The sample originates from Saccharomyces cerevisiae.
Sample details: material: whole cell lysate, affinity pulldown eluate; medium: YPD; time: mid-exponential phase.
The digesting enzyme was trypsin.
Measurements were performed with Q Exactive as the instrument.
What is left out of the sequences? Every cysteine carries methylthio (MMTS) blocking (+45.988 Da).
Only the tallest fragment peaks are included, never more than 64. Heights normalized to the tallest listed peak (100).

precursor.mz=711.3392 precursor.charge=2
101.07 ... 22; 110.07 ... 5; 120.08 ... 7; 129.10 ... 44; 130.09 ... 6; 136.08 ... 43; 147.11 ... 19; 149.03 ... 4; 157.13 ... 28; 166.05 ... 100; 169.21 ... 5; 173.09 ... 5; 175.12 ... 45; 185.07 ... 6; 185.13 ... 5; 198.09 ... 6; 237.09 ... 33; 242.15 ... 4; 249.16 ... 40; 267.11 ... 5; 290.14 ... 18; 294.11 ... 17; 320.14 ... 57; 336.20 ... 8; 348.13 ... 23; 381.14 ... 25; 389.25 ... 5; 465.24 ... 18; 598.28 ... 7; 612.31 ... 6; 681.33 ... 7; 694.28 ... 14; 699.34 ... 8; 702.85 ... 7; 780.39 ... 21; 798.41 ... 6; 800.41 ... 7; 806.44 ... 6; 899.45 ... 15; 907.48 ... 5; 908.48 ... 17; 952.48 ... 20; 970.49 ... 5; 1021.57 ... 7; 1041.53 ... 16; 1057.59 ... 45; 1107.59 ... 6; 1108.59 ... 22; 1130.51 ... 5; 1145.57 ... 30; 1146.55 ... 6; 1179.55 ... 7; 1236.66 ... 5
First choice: VVHEFSVTAASGAM(ox) (99%)
Modifications: oxidation on M14; Molecular formula: C61H96N16O21S; Calculated monoisotopic mass: 1420.6657 Da; Protein: Clustered mitochondria protein 1 (CLU1, Q03690); Position in protein: 389-402; Species: Saccharomyces cerevisiae; Peptide ends: one end was not made by the enzyme
Labelled peaks: y1 166.05, y2 237.09, y4 381.14, b7-H2O 780.39, b9-H2O 952.48, b4 465.24, y3 294.11, b10 1041.53, b8 899.45, b3 336.20, b6 699.34, b6-H2O 681.33, imm. F 120.08, b7 798.41, b5 612.31, b9 970.49, imm. H 110.07, y2-CH4SO 173.09